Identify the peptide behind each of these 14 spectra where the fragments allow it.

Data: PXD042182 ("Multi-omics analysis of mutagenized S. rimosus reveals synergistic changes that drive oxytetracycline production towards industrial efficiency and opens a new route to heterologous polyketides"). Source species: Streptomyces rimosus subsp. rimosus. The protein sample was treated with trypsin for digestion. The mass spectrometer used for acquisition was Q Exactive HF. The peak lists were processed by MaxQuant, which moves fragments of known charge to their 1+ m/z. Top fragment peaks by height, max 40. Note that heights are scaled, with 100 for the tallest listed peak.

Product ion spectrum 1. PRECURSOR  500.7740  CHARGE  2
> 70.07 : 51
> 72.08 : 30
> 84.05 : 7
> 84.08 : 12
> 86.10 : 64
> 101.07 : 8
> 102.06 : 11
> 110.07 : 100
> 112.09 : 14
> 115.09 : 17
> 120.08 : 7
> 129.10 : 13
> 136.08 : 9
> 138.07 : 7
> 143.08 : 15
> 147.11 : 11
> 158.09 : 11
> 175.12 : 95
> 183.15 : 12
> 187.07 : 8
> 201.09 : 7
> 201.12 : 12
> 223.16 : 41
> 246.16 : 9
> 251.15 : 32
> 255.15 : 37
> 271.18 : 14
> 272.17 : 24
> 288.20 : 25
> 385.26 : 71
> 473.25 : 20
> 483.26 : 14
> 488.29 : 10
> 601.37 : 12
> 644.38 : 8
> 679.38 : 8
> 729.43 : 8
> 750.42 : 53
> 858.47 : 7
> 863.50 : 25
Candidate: AAEQLLEAR
P(correct): 99%
Share of listed intensity explained: 31% | Measured neutral mass: 999.533 Da
What each peak is:
175.12 y1
246.16 y2
488.29 y4
601.37 y5
729.43 y6
858.47 y7
143.08 b2
158.09 y1-NH3
115.09 a2
84.05 imm E-H2O
86.10 imm L/I
101.07 imm Q
102.06 imm E
112.09 imm R-NH3

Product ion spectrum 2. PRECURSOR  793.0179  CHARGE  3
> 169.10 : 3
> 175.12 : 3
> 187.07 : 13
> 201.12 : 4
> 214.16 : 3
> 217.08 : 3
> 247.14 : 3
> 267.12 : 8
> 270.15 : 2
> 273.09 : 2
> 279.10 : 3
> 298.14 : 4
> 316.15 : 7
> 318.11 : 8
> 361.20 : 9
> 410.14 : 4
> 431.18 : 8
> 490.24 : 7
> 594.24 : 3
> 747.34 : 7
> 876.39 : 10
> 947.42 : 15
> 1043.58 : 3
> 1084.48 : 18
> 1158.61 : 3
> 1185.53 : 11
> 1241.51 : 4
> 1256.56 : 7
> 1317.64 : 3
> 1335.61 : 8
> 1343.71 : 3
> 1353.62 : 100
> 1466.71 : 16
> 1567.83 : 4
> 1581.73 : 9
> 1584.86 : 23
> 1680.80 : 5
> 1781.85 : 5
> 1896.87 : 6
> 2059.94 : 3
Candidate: GEMYDTVDIPATHAEAADEWR
P(correct): 99%
Share of listed intensity explained: 83% | Measured neutral mass: 2376.032 Da
What each peak is:
175.12 y1
361.20 y2
490.24 y3
747.34 y6
876.39 y7
947.42 y8
1084.48 y9
1185.53 y10
1256.56 y11
1353.62 y12
1466.71 y13
1581.73 y14
1680.80 y15
1781.85 y16
1896.87 y17
2059.94 y18
187.07 b2
318.11 b3
1335.61 y12-H2O
169.10 int. PA
201.12 int. TV
217.08 int. DT
270.15 int. PAT
279.10 int. YD
298.14 int. DTV-H2O
316.15 int. DTV
410.14 int. MYD
431.18 int. DTVD

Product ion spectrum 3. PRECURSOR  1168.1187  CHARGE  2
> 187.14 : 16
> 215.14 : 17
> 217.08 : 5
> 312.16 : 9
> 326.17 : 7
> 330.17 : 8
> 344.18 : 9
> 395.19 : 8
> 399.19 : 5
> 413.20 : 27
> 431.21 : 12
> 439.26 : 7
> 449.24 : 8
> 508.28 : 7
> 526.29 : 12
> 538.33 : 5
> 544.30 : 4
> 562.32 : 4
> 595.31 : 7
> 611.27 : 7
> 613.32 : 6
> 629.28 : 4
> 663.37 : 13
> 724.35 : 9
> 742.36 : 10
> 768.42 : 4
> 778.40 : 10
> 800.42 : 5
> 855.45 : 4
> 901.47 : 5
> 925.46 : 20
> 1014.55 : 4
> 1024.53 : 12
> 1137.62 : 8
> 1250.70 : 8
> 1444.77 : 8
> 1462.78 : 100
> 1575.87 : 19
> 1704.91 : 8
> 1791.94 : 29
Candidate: TIESISELPDLLVFDTLSTNK
P(correct): 99%
Share of listed intensity explained: 86% | Measured neutral mass: 2334.223 Da
What each peak is:
449.24 y4
562.32 y5
663.37 y6
778.40 y7
925.46 y8
1024.53 y9
1137.62 y10
1250.70 y11
1462.78 y13
1575.87 y14
1704.91 y15
1791.94 y16
215.14 b2
344.18 b3
431.21 b4
544.30 b5
1444.77 y13-H2O
326.17 b3-H2O
413.20 b4-H2O
526.29 b5-H2O
613.32 b6-H2O
742.36 b7-H2O
855.45 b8-H2O
187.14 a2
217.08 int. ES
312.16 int. IES-H2O
330.17 int. IES
439.26 int. LPDL
538.33 int. PDLLV

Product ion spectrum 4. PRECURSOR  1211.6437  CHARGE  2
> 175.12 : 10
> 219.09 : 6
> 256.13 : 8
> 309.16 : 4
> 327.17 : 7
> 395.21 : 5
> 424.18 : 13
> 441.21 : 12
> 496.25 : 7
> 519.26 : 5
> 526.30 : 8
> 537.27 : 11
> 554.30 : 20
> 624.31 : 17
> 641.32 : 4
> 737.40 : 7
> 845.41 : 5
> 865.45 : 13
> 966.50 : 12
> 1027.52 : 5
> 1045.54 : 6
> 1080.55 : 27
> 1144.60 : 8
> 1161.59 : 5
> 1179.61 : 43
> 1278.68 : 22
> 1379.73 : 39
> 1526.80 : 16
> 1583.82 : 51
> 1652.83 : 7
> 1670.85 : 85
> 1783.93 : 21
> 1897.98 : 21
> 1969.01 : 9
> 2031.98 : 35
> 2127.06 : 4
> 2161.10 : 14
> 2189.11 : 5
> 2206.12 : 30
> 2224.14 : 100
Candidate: VVPGTANLSGFTVVNTGAIQTGYR
P(correct): 99%
Share of listed intensity explained: 82% | Measured neutral mass: 2421.273 Da
What each peak is:
175.12 y1
395.21 y3
496.25 y4
624.31 y5
737.40 y6
865.45 y8
966.50 y9
1080.55 y10
1179.61 y11
1278.68 y12
1379.73 y13
1526.80 y14
1583.82 y15
1670.85 y16
1783.93 y17
1897.98 y18
1969.01 y19
2224.14 y22
1144.60 b12
1652.83 y16-H2O
2206.12 y22-H2O
256.13 int. PGT
327.17 int. PGTA
441.21 int. PGTAN
554.30 int. PGTANL

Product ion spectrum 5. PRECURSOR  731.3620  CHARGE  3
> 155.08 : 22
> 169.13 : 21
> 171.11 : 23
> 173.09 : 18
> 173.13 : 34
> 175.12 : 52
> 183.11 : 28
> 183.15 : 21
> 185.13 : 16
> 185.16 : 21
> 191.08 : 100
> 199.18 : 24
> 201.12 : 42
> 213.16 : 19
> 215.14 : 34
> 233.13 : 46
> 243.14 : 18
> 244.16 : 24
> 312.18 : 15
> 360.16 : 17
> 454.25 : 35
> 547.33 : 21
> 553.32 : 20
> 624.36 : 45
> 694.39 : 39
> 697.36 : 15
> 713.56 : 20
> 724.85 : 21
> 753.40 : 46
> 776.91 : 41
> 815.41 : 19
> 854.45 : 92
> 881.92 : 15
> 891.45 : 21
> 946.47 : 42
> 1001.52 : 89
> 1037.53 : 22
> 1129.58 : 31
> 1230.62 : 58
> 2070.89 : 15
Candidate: LSAGATAQDFTGAFTEAVAAHR
P(correct): 99%
Share of listed intensity explained: 52% | Measured neutral mass: 2191.064 Da
What each peak is:
175.12 y1
312.18 y2
454.25 y4
553.32 y5
624.36 y6
753.40 y7
854.45 y8
1001.52 y9
1129.58 y11
1230.62 y12
201.12 b2
183.11 b2-H2O
173.13 a2
244.16 a3
155.08 int. AT-H2O
171.11 int. AV
173.09 int. AT

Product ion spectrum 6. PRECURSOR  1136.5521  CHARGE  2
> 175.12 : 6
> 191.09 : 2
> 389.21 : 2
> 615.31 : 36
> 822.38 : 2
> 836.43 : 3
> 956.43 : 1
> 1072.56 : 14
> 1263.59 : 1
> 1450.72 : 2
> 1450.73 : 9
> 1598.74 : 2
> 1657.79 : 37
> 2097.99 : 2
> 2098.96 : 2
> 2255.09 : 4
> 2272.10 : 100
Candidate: AQAGPPQGDGIPARPEDPEVDR
P(correct): 60%
Measured neutral mass: 2271.090 Da
What each peak is:
175.12 y1
389.21 y3
615.31 y5
956.43 y8
1450.73 y13
822.38 b9
1657.79 b17
2097.99 b21
1263.59 y11-NH3
2272.10 p

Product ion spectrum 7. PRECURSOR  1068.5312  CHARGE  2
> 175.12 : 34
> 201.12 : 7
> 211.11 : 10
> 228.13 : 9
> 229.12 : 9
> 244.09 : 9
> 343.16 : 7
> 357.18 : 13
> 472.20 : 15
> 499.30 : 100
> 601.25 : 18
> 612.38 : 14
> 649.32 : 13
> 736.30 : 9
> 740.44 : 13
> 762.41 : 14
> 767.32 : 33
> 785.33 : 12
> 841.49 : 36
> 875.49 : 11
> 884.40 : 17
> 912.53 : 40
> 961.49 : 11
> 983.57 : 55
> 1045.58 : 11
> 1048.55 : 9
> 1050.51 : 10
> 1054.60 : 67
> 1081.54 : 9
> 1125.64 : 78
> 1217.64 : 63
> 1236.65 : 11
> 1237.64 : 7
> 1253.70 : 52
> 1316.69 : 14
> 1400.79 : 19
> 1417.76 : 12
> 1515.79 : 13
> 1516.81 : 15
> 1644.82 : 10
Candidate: VGMGFEDFQAAAATQIPVQR
P(correct): 99%
Share of listed intensity explained: 62% | Measured neutral mass: 2135.048 Da
What each peak is:
175.12 y1
499.30 y4
612.38 y5
740.44 y6
841.49 y7
912.53 y8
983.57 y9
1054.60 y10
1125.64 y11
1253.70 y12
1400.79 y13
1515.79 y14
1644.82 y15
736.30 b7
228.13 int. VQ
1516.81 y14 M+1

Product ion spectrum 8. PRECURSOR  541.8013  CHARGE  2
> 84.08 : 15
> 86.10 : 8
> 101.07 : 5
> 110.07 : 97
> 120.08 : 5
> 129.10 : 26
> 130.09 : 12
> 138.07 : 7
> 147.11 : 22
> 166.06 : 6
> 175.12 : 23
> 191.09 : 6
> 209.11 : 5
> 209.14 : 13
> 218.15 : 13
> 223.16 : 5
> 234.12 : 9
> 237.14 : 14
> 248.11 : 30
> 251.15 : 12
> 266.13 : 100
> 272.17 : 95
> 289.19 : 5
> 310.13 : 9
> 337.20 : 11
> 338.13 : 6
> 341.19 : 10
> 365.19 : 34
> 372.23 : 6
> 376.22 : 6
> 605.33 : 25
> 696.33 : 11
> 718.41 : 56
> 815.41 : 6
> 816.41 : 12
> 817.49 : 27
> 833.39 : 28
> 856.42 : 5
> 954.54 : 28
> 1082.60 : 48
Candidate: GAHVIGTASAAK
P(correct): 99%
Share of listed intensity explained: 70% | Measured neutral mass: 1081.588 Da
What each peak is:
147.11 y1
218.15 y2
289.19 y3
376.22 y4
605.33 y7
718.41 y8
817.49 y9
954.54 y10
266.13 b3
365.19 b4
129.10 y1-H2O
130.09 y1-NH3
248.11 b3-H2O
101.07 a2
337.20 a4
1082.60 p
209.11 int. AH
209.14 int. HV-CO
237.14 int. HV
84.08 imm K-NH3
86.10 imm L/I
110.07 imm H

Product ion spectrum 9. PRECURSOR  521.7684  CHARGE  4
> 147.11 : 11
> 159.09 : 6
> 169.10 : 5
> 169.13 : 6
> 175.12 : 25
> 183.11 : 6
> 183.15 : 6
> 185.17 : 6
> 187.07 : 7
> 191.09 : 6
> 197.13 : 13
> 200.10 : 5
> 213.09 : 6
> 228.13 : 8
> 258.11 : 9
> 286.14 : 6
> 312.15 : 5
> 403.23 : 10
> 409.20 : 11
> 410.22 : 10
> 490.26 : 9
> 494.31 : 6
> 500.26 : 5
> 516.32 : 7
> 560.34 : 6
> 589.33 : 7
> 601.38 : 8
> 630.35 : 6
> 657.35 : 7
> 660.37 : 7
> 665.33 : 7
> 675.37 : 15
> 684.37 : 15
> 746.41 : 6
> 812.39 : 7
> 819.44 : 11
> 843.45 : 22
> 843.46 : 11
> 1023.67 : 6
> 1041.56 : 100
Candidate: AAASLGVADALGDEPADAGTLAK
P(correct): 60%
Measured neutral mass: 2083.044 Da
What each peak is:
147.11 y1
560.34 y6
675.37 y7
746.41 y8
843.46 y9

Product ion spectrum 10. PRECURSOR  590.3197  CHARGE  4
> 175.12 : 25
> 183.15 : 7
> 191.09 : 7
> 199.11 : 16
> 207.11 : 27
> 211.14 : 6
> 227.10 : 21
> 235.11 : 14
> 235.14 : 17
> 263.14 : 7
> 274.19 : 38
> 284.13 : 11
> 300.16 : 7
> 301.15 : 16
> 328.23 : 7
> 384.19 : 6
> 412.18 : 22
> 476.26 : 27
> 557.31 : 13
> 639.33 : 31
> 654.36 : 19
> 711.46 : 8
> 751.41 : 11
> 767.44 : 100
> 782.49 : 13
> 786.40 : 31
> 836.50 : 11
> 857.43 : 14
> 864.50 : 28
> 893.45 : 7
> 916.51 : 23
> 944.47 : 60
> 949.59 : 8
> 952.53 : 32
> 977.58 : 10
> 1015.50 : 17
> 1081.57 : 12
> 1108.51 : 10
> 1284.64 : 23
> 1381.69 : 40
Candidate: AERPSLPLLPPAEAHGYVADVR
P(correct): 90%
Share of listed intensity explained: 26% | Measured neutral mass: 2357.250 Da
What each peak is:
175.12 y1
274.19 y2
1284.64 y12
1381.69 y13
654.36 b6
751.41 b7
864.50 b8
977.58 b9
836.50 a8
949.59 a9

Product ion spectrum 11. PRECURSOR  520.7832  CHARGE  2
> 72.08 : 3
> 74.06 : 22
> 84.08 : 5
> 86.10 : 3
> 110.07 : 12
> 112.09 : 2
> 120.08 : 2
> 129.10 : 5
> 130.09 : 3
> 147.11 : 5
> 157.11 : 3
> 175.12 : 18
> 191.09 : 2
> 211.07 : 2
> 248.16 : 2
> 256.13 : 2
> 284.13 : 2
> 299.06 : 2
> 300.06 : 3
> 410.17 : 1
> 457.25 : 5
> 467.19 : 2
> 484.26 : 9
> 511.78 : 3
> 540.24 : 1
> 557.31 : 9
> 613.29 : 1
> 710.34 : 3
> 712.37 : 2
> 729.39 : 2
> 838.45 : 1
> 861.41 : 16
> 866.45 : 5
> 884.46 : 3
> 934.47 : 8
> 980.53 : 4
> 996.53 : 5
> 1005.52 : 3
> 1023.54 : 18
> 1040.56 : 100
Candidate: RTALDATHR
P(correct): 99%
Share of listed intensity explained: 65% | Measured neutral mass: 1039.552 Da
What each peak is:
175.12 y1
484.26 y4
712.37 y6
884.46 y8
557.31 b5
729.39 b7
866.45 b8
157.11 y1-H2O
838.45 a8
511.78 p-H2O^2+
1040.56 p
74.06 imm T
86.10 imm L/I
110.07 imm H
112.09 imm R-NH3

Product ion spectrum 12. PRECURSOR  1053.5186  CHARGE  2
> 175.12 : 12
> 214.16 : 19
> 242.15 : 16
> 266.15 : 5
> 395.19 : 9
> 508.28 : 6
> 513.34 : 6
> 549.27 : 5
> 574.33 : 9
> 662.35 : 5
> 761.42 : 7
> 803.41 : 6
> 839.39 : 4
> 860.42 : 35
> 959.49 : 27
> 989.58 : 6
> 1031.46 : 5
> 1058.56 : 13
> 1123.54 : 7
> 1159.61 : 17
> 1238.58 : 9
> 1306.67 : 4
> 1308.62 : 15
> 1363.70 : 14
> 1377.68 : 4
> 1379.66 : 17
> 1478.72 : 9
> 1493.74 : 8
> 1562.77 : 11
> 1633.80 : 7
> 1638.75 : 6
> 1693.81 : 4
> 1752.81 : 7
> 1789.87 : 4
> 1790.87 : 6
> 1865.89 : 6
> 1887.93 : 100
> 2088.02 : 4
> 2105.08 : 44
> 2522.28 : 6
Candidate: GGGTSLAGQC(+57.02)TNAAVVIDWTK
P(correct): 90%
Share of listed intensity explained: 8% | Measured neutral mass: 2105.023 Da
What each peak is:
549.27 y4
662.35 y5
761.42 y6
1377.68 y12
1562.77 y14
1633.80 y15

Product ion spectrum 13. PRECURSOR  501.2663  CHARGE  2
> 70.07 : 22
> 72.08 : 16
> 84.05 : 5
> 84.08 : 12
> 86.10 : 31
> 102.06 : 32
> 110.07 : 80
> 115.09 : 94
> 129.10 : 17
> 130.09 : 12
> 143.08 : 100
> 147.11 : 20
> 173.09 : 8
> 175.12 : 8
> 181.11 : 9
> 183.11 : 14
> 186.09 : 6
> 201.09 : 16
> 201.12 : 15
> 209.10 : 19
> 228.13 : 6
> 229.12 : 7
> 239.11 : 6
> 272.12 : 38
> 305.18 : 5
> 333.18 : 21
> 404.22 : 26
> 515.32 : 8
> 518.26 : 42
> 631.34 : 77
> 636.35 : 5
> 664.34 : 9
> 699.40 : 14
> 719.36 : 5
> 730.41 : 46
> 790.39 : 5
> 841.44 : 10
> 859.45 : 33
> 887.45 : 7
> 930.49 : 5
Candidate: AAEVLNAGEK
P(correct): 99%
Share of listed intensity explained: 76% | Measured neutral mass: 1000.518 Da
What each peak is:
147.11 y1
333.18 y3
404.22 y4
518.26 y5
631.34 y6
730.41 y7
859.45 y8
930.49 y9
143.08 b2
272.12 b3
129.10 y1-H2O
130.09 y1-NH3
841.44 y8-H2O
115.09 a2
173.09 int. AE-CO
186.09 int. NA
201.09 int. AE
201.12 int. EV-CO
228.13 int. LN
229.12 int. EV
72.08 imm V
84.05 imm E-H2O
84.08 imm K-NH3
86.10 imm L/I
102.06 imm E

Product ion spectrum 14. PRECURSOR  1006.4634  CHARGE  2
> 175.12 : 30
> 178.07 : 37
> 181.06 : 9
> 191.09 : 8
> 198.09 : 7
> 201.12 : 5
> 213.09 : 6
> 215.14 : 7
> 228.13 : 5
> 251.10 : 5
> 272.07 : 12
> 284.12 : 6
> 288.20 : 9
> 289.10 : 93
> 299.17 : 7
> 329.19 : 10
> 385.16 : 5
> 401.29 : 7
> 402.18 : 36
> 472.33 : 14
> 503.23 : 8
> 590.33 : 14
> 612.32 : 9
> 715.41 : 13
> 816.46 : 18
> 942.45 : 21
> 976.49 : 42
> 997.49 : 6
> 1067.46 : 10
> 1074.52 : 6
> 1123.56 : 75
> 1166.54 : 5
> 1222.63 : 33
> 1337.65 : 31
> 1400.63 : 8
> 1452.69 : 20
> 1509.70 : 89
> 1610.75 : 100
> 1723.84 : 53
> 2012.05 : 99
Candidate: C(+57.02)QLTGDDVFC(+57.02)TNEALLR
P(correct): 99%
Share of listed intensity explained: 71% | Measured neutral mass: 2010.912 Da
What each peak is:
175.12 y1
288.20 y2
401.29 y3
472.33 y4
715.41 y6
816.46 y7
976.49 y8
1123.56 y9
1222.63 y10
1337.65 y11
1452.69 y12
1509.70 y13
1610.75 y14
1723.84 y15
289.10 b2
402.18 b3
503.23 b4
272.07 b2-NH3
385.16 b3-NH3
215.14 int. LT